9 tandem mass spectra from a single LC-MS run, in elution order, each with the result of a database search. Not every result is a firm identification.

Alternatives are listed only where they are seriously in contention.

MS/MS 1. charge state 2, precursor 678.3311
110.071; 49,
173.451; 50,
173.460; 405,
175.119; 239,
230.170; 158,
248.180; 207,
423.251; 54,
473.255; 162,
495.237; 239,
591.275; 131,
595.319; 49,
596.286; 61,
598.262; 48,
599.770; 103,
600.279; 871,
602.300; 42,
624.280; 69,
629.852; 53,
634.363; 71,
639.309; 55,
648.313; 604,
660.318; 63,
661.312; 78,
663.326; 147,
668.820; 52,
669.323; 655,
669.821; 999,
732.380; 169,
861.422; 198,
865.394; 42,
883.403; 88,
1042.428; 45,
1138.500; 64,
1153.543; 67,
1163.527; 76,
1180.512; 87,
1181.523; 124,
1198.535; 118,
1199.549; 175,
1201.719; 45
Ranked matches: {"(tmt)-QDEHGYISR + a sodium ion in place of a proton (+21.982 Da) (site open)": "strong"}
Peak assignments: y1 = 175.119, y5 = 595.319, y6 = 732.380, y7 = 861.422, b2 = 495.237, b3 = 624.280, b8^2+ = 591.275, b8-H2O = 1163.527, a3 = 596.286, p-H2O^2+ = 669.323, p-NH3^2+ = 669.821, immonium H = 110.071, intact tag = 230.170

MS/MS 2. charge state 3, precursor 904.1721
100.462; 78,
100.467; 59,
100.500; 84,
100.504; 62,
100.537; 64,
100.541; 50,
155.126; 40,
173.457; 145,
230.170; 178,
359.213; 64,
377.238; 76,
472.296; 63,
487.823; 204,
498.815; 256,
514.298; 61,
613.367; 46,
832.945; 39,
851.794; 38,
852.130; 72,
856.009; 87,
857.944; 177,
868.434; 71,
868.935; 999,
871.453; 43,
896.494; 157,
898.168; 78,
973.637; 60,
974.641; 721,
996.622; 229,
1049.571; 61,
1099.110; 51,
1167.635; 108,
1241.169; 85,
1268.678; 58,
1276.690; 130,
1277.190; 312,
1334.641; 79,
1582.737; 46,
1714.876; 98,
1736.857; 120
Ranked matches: {"(tmt)-FHVEEEGK(tmt)GQDPSGK(tmt)K(tmt) with a sodium ion in place of a proton (+21.982 Da); the site is not settled": "weak"}
Peak assignments: y5 = 974.641, y5^2+ = 487.823, y10^2+ = 856.009, y13^2+ = 1049.571, y14^2+ = 1099.110, y15^2+ = 1167.635, b1 = 377.238, b2 = 514.298, b3 = 613.367, b5 = 871.453, b11 = 1736.857, b11^2+ = 868.935, p-H2O^3+ = 898.168, intact tag = 230.170

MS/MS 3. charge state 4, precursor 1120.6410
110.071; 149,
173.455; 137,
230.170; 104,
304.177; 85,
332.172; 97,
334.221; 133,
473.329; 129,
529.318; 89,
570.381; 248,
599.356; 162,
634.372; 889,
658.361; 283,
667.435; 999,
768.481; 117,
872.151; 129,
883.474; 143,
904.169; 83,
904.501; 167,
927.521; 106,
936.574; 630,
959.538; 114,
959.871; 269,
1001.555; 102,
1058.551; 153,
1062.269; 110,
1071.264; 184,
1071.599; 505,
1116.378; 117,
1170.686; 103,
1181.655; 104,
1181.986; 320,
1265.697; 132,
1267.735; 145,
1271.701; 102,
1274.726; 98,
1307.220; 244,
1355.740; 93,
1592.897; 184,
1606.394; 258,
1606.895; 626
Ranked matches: {"(tmt)-AEVEPQPQPEPTPVREEIK(tmt)PPPPPLPPHPATPPPK(tmt) picked at isotope +1": "strong"}
Peak assignments: y2 = 473.329, y3 = 570.381, y4 = 667.435, y4^2+ = 334.221, y5 = 768.481, y7 = 936.574, y9 = 1170.686, y10 = 1267.735, y10^2+ = 634.372, b3 = 529.318, b4 = 658.361, b6 = 883.474, b19^2+ = 1307.220, b20^2+ = 1355.740, b20^3+ = 904.169, b25^2+ = 1606.394, b25^3+ = 1071.264, b28^3+ = 1181.655, PPH internal = 332.172, PPPPPL internal = 599.356, immonium H = 110.071, intact tag = 230.170, b20^3+ M+1 = 904.501, b25^3+ M+1 = 1071.599, b28^3+ M+1 = 1181.986, b25^2+ M+1 = 1606.895

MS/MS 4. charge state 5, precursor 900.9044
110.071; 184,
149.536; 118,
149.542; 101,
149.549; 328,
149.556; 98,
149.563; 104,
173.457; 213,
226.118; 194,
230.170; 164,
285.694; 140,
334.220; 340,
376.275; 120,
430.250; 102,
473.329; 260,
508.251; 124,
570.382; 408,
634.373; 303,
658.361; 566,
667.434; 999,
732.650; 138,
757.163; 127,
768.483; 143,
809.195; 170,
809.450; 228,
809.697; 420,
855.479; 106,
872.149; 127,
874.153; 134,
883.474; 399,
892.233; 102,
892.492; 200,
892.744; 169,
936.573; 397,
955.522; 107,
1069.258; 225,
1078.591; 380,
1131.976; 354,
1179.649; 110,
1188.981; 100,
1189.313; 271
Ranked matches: {"(tmt)-AEVEPQPQPEPTPVREEIK(tmt)PPPPPLPPHPATPPPK(tmt), carrying a sodium ion in place of a proton (+21.982 Da) at an undetermined site": "weak"}
Peak assignments: y1 = 376.275, y2 = 473.329, y3 = 570.382, y3^2+ = 285.694, y4 = 667.434, y4^2+ = 334.220, y5 = 768.483, y7 = 936.573, y10^2+ = 634.373, b2 = 430.250, b4 = 658.361, b6 = 883.474, b25^3+ = 1078.591, b28^3+ = 1188.981, a6 = 855.479, PQ internal = 226.118, immonium H = 110.071, intact tag = 230.170, b28^3+ M+1 = 1189.313

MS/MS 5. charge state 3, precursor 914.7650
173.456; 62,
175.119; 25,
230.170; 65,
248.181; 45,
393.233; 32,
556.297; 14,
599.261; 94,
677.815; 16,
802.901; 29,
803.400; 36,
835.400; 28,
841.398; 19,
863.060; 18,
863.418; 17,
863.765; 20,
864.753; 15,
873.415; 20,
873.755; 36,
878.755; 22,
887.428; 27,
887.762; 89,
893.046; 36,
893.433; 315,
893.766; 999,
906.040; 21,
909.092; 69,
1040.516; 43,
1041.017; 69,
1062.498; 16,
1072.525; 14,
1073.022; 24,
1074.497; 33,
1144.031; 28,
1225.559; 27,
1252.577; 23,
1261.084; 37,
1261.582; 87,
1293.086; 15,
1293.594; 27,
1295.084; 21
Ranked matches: {"(tmt)-YYTSASGDEM(ox)VSLK(tmt)DYC(cam)TR with a sodium ion in place of a proton (+21.982 Da) (unlocalised)": "weak"}
Peak assignments: y1 = 175.119, y4 = 599.261, b1 = 393.233, b2 = 556.297, b8 = 1074.497, b15^2+ = 1072.525, b17-NH3^2+ = 1225.559, p-CH4SO^3+ = 893.433, p-NH3^3+ = 909.092, intact tag = 230.170, b15^2+ M+1 = 1073.022

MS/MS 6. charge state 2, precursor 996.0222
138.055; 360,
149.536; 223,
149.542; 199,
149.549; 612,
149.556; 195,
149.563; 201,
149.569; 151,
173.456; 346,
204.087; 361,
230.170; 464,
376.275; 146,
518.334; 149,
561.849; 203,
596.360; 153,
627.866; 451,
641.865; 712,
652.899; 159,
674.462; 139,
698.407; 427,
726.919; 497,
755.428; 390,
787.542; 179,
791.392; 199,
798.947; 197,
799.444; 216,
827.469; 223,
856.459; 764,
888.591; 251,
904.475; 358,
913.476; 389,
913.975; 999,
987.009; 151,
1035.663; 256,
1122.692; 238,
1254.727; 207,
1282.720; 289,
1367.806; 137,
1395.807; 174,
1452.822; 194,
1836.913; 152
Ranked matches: {"(tmt)-SK(tmt)LTFSC(cam)LGGSDNF": "very strong"}
Peak assignments: b2 = 674.462, b3 = 787.542, b4 = 888.591, b5 = 1035.663, b6 = 1122.692, b7 = 1282.720, b7^2+ = 641.865, b8 = 1395.807, b8^2+ = 698.407, b9 = 1452.822, b9^2+ = 726.919, b10^2+ = 755.428, b11^2+ = 798.947, b12^2+ = 856.459, b13^2+ = 913.476, b13-H2O^2+ = 904.475, a7 = 1254.727, a8 = 1367.806, p-H2O^2+ = 987.009, intact tag = 230.170, b11^2+ M+1 = 799.444

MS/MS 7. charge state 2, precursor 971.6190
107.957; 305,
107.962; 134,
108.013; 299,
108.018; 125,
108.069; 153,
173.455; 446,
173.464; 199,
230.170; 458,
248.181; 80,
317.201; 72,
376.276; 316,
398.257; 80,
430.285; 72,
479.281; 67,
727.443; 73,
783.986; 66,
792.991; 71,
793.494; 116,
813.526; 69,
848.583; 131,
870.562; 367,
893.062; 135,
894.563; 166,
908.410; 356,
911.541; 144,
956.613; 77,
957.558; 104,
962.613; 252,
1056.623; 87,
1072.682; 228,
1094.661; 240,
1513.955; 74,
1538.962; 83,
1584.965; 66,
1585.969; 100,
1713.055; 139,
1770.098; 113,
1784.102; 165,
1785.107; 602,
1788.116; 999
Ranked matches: {"(tmt)-SLLGK(tmt)DVLFLK(tmt) + a sodium ion in place of a proton (+21.982 Da) (site open)": "strong"}
Peak assignments: y1 = 376.276, y5 = 848.583, y10^2+ = 813.526, b1 = 317.201, b2 = 430.285, b6 = 1094.661, b9^2+ = 727.443, b10^2+ = 783.986, p-H2O^2+ = 962.613, intact tag = 230.170

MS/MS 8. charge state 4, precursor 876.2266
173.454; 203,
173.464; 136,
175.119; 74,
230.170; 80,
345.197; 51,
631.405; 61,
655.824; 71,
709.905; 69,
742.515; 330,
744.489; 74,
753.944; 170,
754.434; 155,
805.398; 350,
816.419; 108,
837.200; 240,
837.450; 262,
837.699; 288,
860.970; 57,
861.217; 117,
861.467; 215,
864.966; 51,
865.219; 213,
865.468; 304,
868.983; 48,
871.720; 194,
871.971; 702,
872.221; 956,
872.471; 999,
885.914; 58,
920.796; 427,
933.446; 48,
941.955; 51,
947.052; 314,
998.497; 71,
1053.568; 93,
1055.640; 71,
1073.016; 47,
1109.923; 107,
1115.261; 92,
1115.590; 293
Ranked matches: {"(tmt)-DGNASGTTLLEALDC(cam)ILPPTRPTDK(tmt)PLR with a sodium ion in place of a proton (+21.982 Da) (unlocalised)": "weak"}
Peak assignments: y1 = 175.119, y4 = 742.515, y7 = 1055.640, y11^2+ = 753.944, y14^2+ = 947.052, b1 = 345.197, b8 = 933.446, b27^3+ = 1109.923, p-H2O^4+ = 871.720, p-NH3^4+ = 871.971, intact tag = 230.170, p-NH3^4+ M+1 = 872.221, p-NH3^4+ M+2 = 872.471

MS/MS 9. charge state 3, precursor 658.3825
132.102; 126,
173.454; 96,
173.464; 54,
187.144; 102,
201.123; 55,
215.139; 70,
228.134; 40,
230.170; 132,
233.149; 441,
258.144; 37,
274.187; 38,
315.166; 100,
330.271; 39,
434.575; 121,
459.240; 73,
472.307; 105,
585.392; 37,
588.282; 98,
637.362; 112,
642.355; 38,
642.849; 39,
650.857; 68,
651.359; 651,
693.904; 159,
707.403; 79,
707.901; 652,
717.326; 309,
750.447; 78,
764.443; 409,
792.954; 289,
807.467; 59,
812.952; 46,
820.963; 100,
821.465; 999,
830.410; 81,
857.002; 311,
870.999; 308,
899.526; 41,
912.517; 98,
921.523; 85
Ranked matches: {"(tmt)-NDEELNK(tmt)LLGGVTI": "very strong"}
Peak assignments: y1 = 132.102, y2 = 233.149, b2 = 459.240, b3 = 588.282, b4 = 717.326, b5 = 830.410, b7^2+ = 651.359, b8^2+ = 707.901, b9^2+ = 764.443, b10^2+ = 792.954, b11^2+ = 821.465, b12^2+ = 870.999, b13^2+ = 921.523, y2-H2O = 215.139, b7-H2O^2+ = 642.355, b7-NH3^2+ = 642.849, b11-NH3^2+ = 812.952, b13-H2O^2+ = 912.517, VT internal = 201.123, LN internal = 228.134, GVT internal = 258.144, GGVT internal = 315.166, NK(tmt) internal = 472.307, LNK(tmt) internal = 585.392, intact tag = 230.170

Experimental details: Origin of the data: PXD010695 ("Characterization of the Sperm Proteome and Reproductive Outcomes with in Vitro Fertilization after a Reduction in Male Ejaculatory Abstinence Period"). The sample derives from Homo sapiens. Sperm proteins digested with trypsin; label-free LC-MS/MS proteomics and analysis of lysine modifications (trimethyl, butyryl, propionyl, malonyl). Proteolytic enzyme: trypsin. The peptide ions were fragmented by HCD; the mass spectrometer was Orbitrap Fusion.